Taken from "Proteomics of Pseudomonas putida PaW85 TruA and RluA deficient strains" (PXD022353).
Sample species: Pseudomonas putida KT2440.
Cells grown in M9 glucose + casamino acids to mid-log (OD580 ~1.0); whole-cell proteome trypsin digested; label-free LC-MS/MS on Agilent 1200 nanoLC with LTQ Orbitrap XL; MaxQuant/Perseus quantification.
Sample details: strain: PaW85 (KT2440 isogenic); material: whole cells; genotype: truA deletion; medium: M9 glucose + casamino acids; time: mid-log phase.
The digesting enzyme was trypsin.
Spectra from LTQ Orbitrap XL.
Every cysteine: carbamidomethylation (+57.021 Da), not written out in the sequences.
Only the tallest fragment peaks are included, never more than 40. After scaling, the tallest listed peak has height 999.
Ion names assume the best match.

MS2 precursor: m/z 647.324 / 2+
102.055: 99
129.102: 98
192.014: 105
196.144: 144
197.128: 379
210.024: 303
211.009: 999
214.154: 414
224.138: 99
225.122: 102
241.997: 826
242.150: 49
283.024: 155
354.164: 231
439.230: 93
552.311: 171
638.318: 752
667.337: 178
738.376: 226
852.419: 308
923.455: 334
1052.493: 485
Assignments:
102.055	immonium E
214.154	a2
224.138	b2-H2O
225.122	b2-NH3
242.150	b2
354.164	b3-NH3
439.230	y3
552.311	y4
638.318	parent-H2O²⁺
667.337	y5
738.376	y6
852.419	y7
923.455	y8
1052.493	y9
Candidates: {"QLEANADITRY": 0.99}
Modified residues: none
Chemical formula: C55H88N16O20
Theoretical neutral mass: 1292.6361 Da
Explained intensity: 54%
Bonds covered: 7 of 10
Protein: Periplasmic chaperone PpiD (PP_2304, Q88KI6)
Residues: 613-623
Taxon: Pseudomonas putida
Measured neutral mass: 1292.633 Da
Order not shown by the fragments: Q1-L2, T9-Y11